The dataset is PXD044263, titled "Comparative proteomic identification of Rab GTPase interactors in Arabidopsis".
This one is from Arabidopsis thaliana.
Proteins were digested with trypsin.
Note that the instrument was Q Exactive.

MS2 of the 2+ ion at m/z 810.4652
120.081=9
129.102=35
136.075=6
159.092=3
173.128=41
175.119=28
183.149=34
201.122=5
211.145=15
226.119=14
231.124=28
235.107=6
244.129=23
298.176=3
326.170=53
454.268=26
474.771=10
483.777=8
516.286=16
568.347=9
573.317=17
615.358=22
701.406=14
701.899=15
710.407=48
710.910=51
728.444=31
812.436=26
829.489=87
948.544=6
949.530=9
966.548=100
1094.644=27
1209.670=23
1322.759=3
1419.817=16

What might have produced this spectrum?
SLPLDKHTLVNNLR
Probability correct: 99%

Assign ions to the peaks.
y8 = 966.55 | y7 = 829.49 | int PLD = 326.17 | y12²⁺ 13C = 710.91 | y12²⁺ = 710.41 | a2 = 173.13 | int LP-CO = 183.15 | y6 = 728.44 | y1 = 175.12 | y9 = 1094.64 | int PLDK = 454.27 | y10 = 1209.67 | int DK = 244.13 | y5 = 615.36 | y4 = 516.29 | y12 = 1419.82 | int LP = 211.15 | y12-NH3²⁺ = 701.90 | y12-H2O²⁺ = 701.41 | y8-H2O²⁺ = 474.77 | y8-NH3 = 949.53 | y8²⁺ = 483.78 | y8-H2O = 948.54 | b2 = 201.12 | y11 = 1322.76 | b3 = 298.18

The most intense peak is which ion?
It is y8 at m/z 966.548: the last 8 residues (HTLVNNLR), charge 1+.

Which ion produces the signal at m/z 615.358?
Identity of m/z 615.358: y5 - the last 5 residues (VNNLR), charge 1+.

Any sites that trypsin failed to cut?
Yes: after K6 (1 in all).

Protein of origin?
Putative calcium-transporting ATPase 11, plasma membrane-type (ACA11, Q9M2L4), residues 722 to 735 (not unique: other genes encoding it, 2).